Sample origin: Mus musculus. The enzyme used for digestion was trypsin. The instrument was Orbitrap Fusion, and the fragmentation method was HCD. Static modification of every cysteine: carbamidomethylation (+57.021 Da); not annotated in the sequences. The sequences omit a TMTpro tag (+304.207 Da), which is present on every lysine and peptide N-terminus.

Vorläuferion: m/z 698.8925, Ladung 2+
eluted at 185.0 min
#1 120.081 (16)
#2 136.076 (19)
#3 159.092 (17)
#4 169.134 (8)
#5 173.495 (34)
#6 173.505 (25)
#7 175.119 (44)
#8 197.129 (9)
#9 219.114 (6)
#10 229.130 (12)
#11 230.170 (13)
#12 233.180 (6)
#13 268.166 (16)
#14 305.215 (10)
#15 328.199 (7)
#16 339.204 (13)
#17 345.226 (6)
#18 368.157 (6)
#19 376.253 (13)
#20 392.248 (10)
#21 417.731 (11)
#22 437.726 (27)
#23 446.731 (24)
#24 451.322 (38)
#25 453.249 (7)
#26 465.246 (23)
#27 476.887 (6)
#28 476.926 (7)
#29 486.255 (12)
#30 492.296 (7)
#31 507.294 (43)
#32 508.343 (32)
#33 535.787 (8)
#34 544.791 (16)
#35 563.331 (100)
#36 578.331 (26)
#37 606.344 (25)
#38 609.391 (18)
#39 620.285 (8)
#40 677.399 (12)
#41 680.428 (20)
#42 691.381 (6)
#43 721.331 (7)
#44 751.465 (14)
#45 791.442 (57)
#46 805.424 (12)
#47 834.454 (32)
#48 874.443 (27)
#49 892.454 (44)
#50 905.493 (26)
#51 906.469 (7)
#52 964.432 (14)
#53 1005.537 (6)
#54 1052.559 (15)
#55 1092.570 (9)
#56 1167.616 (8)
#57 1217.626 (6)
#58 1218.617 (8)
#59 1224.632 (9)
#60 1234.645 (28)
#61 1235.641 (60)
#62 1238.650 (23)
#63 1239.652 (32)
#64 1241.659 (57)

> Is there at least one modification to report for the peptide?
No, none.

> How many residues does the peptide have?
Residue count: 10.

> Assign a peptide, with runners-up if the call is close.
SVDLDAFVAR, probability 0.99

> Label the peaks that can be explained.
563.331	y5+
791.442	y7+
175.119	y1+
834.454	b5+
905.493	b6+
606.344	b3+
120.081	Imm-F
1052.559	b7+
229.130	y2-NH3+
305.215	cleaved tag
392.248	b1+
906.469	y8+
328.199	y3-NH3+
492.296	y4+
1005.537	y9+
345.226	y3+
Likely also present: AMPSNSPVAALAATGK, charge 3, m/z 698.74; its peaks: y1+ 451.322, b2+ 507.294, y2+ 508.343, y3+ 609.391, y4+ 680.428, b4+ 691.381, y5+ 751.465, b5+ 805.424, b6+ 892.454